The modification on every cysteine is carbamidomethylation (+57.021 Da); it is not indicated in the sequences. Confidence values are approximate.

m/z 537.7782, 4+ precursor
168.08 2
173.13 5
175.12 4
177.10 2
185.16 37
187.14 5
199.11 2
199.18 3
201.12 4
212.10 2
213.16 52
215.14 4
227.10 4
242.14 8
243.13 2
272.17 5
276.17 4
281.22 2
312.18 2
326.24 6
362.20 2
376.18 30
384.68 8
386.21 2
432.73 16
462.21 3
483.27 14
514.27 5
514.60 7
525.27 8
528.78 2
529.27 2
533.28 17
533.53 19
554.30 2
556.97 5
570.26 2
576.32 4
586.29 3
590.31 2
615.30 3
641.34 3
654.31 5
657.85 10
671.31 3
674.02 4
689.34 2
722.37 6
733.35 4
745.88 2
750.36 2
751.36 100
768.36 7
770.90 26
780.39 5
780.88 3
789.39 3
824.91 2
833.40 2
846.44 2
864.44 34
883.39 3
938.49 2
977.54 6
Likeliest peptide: QGFFKPEYGRPSLSAPNPR
ID confidence: confident, 99%
Modified residues: none
Theoretical neutral mass: 2147.0912 Da
Share of listed intensity explained: 29%
Cleavages seen: 13 of 18
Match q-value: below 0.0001
Precursor neutral mass: 2147.084 Da
Order taken from the database: G2-F4, G9-R10, P11-L13
Assignments:
* 168.08 = b2-H2O
* 175.12 = y1
* 242.14 = y4 2+
* 272.17 = y2
* 386.21 = y3
* 462.21 = b4-H2O
* 483.27 = y4
* 514.27 = y14 3+
* 514.60 = y14 3+ isotope
* 533.28 = parent-H2O 4+
* 533.53 = parent-NH3 4+
* 554.30 = y5
* 556.97 = y15 3+
* 576.32 = y11 2+
* 590.31 = b5-H2O
* 641.34 = y6
* 657.85 = y12 2+
* 674.02 = y18 3+
* 689.34 = b12-NH3 2+
* 722.37 = y13 2+
* 745.88 = b13-NH3 2+
* 770.90 = y14 2+
* 789.39 = b14-NH3 2+
* 824.91 = b15-NH3 2+
* 938.49 = y9

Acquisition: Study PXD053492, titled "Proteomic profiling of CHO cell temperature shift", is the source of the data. Biological source: Cricetulus griseus. Cells were lysed in RIPA buffer with sonication, then digested with trypsin by semi-automated SP3. Peptides were separated by nano C18 reversed-phase LC with a 150 min gradient and analysed by Orbitrap DDA (top 20 HCD) in positive mode. Experimental condition: strain: CHO-K1 (monoclonal antibody producing); material: cells; medium: SFM-II; treatment: temperature shift to 31 °C. The digest was prepared with trypsin. Acquired on Orbitrap Eclipse with HCD.